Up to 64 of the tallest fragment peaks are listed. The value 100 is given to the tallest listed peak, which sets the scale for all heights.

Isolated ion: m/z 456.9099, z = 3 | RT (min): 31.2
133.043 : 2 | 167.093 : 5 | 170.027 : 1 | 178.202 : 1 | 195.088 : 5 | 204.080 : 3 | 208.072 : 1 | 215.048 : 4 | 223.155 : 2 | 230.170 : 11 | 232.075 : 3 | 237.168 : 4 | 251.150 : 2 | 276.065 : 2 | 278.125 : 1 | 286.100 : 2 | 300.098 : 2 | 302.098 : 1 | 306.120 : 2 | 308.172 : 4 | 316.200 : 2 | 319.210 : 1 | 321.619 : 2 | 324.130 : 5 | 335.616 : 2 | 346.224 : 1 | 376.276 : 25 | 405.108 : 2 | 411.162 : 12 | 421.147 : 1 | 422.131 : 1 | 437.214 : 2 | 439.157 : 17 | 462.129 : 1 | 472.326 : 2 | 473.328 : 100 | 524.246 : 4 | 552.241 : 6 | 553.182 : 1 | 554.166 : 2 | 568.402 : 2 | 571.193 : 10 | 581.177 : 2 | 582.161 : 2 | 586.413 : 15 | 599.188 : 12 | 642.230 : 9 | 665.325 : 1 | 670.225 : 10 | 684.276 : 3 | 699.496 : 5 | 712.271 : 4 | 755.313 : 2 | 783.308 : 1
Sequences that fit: {"AC(+57.02)DEGHIIPK(+229.16)": "99%"}
Modified residues: carbamidomethylation on C2 and a TMT 6/10/11-plex tag on K10 | Calculated mass: 1367.7070 Da | Precursor mass error: +0.6 ppm | Matched intensity: 75% | Order not shown by the fragments: A1-C2, D3-H6
Explained peaks:
133.043 : 2 imm. C(cam) | 167.093 : 5 GH-CO internal | 170.027 : 1 unassigned | 178.202 : 1 unassigned | 195.088 : 5 GH internal | 204.080 : 3 a_2 | 208.072 : 1 unassigned | 215.048 : 4 unassigned | 223.155 : 2 HI-CO internal | 230.170 : 11 cleaved tag | 232.075 : 3 b_2 | 237.168 : 4 y_2(2+) | 251.150 : 2 HI internal | 276.065 : 2 C(+57.02)D internal | 278.125 : 1 unassigned | 286.100 : 2 unassigned | 300.098 : 2 unassigned | 302.098 : 1 DEG internal | 306.120 : 2 EGH-H2O internal | 308.172 : 4 GHI internal | 316.200 : 2 unassigned | 319.210 : 1 unassigned | 321.619 : 2 unassigned | 324.130 : 5 EGH internal | 335.616 : 2 b_6(2+) | 346.224 : 1 unassigned | 376.276 : 25 y_1 | 405.108 : 2 C(+57.02)DE internal | 411.162 : 12 unassigned | 421.147 : 1 unassigned | 422.131 : 1 unassigned | 437.214 : 2 EGHI internal | 439.157 : 17 DEGH internal | 462.129 : 1 C(+57.02)DEG internal | 472.326 : 2 unassigned | 473.328 : 100 y_2 | 524.246 : 4 unassigned | 552.241 : 6 unassigned | 553.182 : 1 unassigned | 554.166 : 2 unassigned | 568.402 : 2 y_3-H2O | 571.193 : 10 unassigned | 581.177 : 2 unassigned | 582.161 : 2 unassigned | 586.413 : 15 y_3 | 599.188 : 12 unassigned | 642.230 : 9 a_6 | 665.325 : 1 unassigned | 670.225 : 10 b_6 | 684.276 : 3 unassigned | 699.496 : 5 y_4 | 712.271 : 4 unassigned | 755.313 : 2 a_7 | 783.308 : 1 b_7

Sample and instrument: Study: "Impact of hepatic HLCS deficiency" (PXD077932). This sample is of Mus musculus origin. Recorded for this sample: run type: fraction series; material: liver; genotype: Hlcs floxed; time: 24 h fasted; tmt mix: eGFP-injected control and iCre-injected Hlcs liver knockout; fraction: 11. The proteins underwent trypsin digestion. The instrument was Orbitrap Fusion Lumos, and the fragmentation method was HCD.